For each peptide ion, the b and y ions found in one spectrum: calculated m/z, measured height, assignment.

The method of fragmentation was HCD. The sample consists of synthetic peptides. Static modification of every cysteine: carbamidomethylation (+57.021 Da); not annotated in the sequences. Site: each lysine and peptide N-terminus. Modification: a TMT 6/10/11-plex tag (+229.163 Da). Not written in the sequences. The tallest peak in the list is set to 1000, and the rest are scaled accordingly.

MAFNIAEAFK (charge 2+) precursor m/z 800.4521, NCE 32
- 361.2107;740 = b1
- 376.2757;590 = y1
- 432.2478;680 = b2
- 523.3442;500 = y2
- 579.3162;490 = b3
- 594.3813;720 = y3
- 693.3591;790 = b4
- 723.4238;450 = y4
- 794.4610;1000 = y5
- 806.4432;670 = b5
- 877.4803;410 = b6
- 907.5450;300 = y6
- 1006.5229;560 = b7
- 1021.5880;470 = y7
- 1077.5601;420 = b8
- 1168.6564;410 = y8
- 1224.6284;230 = b9
- 1239.6935;480 = y9

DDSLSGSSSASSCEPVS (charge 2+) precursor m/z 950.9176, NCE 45
- 106.0499;10 = y1
- 205.1183;180 = y2
- 302.1711;290 = y3
- 345.1971;380 = b1
- 460.2241;1000 = b2
- 547.2561;760 = b3
- 660.3402;560 = b4
- 747.3722;370 = b5
- 804.3937;350 = b6
- 891.4257;230 = b7
- 978.4578;120 = b8
- 1065.4897;90 = b9
- 1136.5269;60 = b10
- 1223.5590;20 = b11

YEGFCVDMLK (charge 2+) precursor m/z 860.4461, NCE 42
- 376.2757;1000 = y1
- 393.2336;780 = b1
- 489.3598;310 = y2
- 522.2761;630 = b2
- 579.2976;470 = b3
- 620.4003;510 = y3
- 726.3660;340 = b4
- 735.4272;180 = y4
- 834.4957;70 = y5
- 886.3967;270 = b5
- 985.4651;60 = b6
- 994.5263;50 = y6
- 1100.4921;520 = b7
- 1198.6162;30 = y8
- 1231.5325;60 = b8
- 1327.6588;20 = y9
- 1344.6166;20 = b9

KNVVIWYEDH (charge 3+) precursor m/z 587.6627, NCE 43
- 156.0768;1000 = y1
- 271.1037;250 = y2
- 294.2177;60 = b1^2+
- 351.2392;280 = b2^2+
- 400.1463;40 = y3
- 400.7733;730 = b3^2+
- 450.3076;810 = b4^2+
- 506.8496;380 = b5^2+
- 563.2096;30 = y4
- 587.4281;70 = b1
- 599.8893;30 = b6^2+
- 701.4710;60 = b2
- 800.5394;70 = b3
- 899.6078;80 = b4
- 1012.6919;40 = b5